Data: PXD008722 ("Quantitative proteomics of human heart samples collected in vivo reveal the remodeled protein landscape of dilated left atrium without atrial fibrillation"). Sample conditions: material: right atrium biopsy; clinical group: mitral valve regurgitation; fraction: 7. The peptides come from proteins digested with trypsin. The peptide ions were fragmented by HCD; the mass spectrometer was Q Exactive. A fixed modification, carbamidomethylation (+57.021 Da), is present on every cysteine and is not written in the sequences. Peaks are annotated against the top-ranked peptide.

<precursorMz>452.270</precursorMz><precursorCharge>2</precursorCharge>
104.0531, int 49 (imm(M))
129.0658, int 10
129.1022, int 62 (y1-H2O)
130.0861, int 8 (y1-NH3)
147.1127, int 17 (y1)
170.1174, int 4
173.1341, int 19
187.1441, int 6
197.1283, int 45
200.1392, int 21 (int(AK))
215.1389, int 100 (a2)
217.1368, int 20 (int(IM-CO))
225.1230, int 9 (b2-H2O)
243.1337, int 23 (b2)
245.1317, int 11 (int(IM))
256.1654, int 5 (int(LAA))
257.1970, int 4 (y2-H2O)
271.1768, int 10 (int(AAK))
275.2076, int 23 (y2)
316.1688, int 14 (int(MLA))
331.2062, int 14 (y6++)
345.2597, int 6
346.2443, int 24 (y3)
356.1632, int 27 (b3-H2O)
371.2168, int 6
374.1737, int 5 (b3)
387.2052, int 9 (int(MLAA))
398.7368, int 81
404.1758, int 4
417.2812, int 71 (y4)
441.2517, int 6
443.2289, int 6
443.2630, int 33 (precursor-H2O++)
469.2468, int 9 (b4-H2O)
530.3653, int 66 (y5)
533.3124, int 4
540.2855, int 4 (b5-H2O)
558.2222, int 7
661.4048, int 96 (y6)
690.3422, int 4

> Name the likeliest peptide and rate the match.
1) EIMLAAKK 99%

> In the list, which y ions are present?
y1, y2, y3, y4, y5 and y6.

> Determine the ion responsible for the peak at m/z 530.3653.
m/z 530.3653 is assigned as y5, that is, the last 5 residues (LAAKK), charge 1+.

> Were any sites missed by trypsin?
Number missed: 1, directly after K7.